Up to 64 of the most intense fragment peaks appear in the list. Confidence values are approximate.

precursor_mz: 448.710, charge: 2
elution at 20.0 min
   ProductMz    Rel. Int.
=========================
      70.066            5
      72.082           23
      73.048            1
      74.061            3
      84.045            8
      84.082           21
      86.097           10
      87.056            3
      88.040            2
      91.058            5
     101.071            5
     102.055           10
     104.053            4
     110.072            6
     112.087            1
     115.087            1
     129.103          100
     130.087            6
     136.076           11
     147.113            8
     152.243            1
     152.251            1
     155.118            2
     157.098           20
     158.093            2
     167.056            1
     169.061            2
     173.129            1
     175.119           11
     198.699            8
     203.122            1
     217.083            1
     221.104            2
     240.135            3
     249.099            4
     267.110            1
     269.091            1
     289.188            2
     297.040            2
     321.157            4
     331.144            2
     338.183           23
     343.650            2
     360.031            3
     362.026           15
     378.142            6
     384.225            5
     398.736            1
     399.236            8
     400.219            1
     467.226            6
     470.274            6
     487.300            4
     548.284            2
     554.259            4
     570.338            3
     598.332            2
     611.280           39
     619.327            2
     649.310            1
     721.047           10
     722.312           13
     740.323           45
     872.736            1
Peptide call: GVEGSEYR (99%)
Modified residues: none
Calculated monoisotopic mass: 895.4036 Da
Matched intensity: 60%
Protein match: Penicillin-binding protein 2 (mrdA, A0A0B7GRU3)
Protein positions: 213-220
Precursor neutral mass: 895.405 Da
Order not fixed by the main ion series: G1-V2
Fragment assignments:
m/z 72.08: imm(V)
m/z 84.05: imm(E-18)
m/z 102.06: imm(E)
m/z 112.09: imm(R-17)
m/z 129.10: a2
m/z 136.08: imm(Y)
m/z 157.10: b2
m/z 158.09: y1-17
m/z 175.12: y1
m/z 217.08: int. SE
m/z 321.16: y2-17
m/z 338.18: y2
m/z 467.23: y3
m/z 554.26: y4
m/z 611.28: y5
m/z 740.32: y6
Likely interfering peptide: RLEAQKAMQAAK [z=3] - y1 147.11, y3 289.19, b3 399.24, b4 470.27, y5 548.28, b5 598.33, y6 619.33

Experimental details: Recorded for this sample: organism: Treponema phagedenis; material: cell pellet. Proteins were cut into peptides with trypsin. Instrument for these spectra: Q Exactive.